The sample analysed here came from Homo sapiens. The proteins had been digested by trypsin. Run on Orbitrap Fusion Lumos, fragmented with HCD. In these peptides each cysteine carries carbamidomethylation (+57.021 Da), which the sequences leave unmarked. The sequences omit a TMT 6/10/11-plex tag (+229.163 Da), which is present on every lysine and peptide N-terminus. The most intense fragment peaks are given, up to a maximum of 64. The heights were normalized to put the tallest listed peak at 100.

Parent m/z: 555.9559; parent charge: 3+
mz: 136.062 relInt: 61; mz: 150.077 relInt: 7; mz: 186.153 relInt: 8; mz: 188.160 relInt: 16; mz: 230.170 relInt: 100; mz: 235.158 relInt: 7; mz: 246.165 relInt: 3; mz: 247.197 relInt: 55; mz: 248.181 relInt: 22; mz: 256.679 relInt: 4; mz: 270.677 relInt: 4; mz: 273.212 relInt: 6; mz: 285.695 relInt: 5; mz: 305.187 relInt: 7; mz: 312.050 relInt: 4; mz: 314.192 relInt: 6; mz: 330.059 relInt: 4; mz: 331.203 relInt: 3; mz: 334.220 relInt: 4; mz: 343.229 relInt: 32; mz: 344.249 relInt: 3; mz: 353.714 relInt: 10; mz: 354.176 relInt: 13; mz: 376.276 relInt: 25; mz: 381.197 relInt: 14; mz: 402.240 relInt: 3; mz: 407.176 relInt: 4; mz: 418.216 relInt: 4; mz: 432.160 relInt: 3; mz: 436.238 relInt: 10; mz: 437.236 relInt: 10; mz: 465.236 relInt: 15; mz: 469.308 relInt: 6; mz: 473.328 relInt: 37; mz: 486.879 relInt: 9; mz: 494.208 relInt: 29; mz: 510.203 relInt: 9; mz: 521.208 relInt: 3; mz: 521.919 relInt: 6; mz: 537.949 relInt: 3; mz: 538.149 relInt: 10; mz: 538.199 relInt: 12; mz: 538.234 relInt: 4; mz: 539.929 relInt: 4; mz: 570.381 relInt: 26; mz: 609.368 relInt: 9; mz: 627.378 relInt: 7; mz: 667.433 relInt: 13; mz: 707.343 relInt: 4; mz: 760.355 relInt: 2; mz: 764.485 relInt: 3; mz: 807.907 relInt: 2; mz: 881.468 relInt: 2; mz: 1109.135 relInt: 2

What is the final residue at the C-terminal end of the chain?
K = lysine.

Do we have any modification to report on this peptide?
Yes. To report: phosphorylation on T2 and phosphorylation on S4.

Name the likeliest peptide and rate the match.
  RT[Phospho]AS[Phospho]PPPPPK - secure, 99%

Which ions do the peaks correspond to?
ion	m/z
intact tag	230.170
y2	473.328
y3	570.381
y1	376.276
b4-H3PO4(2+)	354.176
y4	667.433
b2-H3PO4(2+)	235.158
b2-H3PO4	469.308
y3(2+)	285.695
y4(2+)	334.220
b4-H3PO4	707.343
b3-H3PO4(2+)	270.677
y5	764.485